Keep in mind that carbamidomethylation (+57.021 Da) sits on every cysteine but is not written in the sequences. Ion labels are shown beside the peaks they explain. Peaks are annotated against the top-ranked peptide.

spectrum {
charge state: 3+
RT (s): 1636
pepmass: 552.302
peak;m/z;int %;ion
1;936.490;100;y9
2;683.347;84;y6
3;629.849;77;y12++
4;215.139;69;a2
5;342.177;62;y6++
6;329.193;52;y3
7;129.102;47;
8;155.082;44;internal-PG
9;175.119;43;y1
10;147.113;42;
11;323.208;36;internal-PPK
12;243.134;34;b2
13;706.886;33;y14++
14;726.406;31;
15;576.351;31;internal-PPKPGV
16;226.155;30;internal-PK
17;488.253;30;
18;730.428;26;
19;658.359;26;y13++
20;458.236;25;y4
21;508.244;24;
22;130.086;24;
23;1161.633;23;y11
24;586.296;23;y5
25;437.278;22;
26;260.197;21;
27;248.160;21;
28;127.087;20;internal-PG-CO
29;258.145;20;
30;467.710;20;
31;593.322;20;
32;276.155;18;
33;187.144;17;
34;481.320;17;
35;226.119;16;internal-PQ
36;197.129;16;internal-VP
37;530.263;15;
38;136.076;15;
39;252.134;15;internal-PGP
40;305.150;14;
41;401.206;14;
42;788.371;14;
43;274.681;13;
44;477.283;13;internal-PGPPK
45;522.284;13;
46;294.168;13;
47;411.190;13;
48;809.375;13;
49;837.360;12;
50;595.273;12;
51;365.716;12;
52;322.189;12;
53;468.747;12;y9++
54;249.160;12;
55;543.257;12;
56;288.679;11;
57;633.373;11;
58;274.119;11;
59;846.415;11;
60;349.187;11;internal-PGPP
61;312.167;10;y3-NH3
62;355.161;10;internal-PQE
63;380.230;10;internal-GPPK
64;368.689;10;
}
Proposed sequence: LEPGPPKPGVPQEPGR
Posterior probability: 99%
Chemical formula: C74H119N21O22
Intensity explained: 58%
Bond coverage: 10 of 15
From protein: RanBP-type and C3HC4-type zinc finger-containing protein 1 (RBCK1, Q9BYM8)
Residues: 168-183

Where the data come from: The sample derives from Homo sapiens. Conditions of this sample: clinical group: histologically normal; time: adult; material: CD4+ T cells; extract: basic reversed-phase peptide fractionation; method: basic reversed-phase fractionation, LTQ Orbitrap Elite; fraction: 18. The peptide ions were fragmented by HCD.